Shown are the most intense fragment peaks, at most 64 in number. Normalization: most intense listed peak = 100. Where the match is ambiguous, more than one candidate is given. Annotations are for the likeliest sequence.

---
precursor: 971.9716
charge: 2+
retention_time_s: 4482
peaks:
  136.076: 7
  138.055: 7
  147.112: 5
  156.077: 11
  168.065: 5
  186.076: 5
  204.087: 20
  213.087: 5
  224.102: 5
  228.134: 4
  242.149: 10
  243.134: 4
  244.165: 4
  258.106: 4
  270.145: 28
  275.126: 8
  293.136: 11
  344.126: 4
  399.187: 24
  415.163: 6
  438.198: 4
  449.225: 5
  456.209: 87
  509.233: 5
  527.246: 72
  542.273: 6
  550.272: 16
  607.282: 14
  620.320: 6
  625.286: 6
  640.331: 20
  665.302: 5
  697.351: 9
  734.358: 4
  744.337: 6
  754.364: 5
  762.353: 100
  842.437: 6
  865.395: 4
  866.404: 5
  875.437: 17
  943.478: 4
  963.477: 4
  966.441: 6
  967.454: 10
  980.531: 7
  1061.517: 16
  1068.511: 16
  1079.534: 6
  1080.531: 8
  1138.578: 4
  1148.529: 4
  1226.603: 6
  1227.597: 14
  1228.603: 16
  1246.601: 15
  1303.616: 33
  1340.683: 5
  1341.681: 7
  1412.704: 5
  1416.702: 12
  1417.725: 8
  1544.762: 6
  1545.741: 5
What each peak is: y1 +H at 156.08, y2 +H at 293.14, y4 +GV at 449.23, y5 +T at 550.27, y6 +D at 665.30, y7 +P at 762.35, y8 +I at 875.44, y9 +W at 1061.52, y11 +GQ at 1246.60, y12 +G at 1303.62, y13 +L at 1416.70, y15 +GA at 1544.76, b3 +[Formyl]-GAL at 270.15, b4 +E at 399.19, b5 +G at 456.21, b6 +A at 527.25, b7 +L at 640.33, b8 +G at 697.35, b11 +GQW at 1068.51, y2-H2O at 275.13, y7-H2O at 744.34, b5-H2O at 438.20, b6-H2O at 509.23, a3 at 242.15, PD internal at 213.09, LGG internal at 228.13, LE internal at 243.13, EGA internal at 258.11, PDTGVH internal at 607.28
Candidate: [Formyl]-GALEGALGGQWIPDTGVHH [highly likely, 90%]
Modifications: formylation on the N-terminus; Chemical formula: C86H127N25O27; Backbone bonds with an ion: 14 of 18; Residues the ladder does not order: G1-L3, G9-Q10, G16-V17

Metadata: Source organism: Psylliodes chrysocephalus. Sample conditions: material: whole body, adult females (pool of 4). Proteins were subjected to digestion with trypsin. Instrument and fragmentation method: Q Exactive, HCD.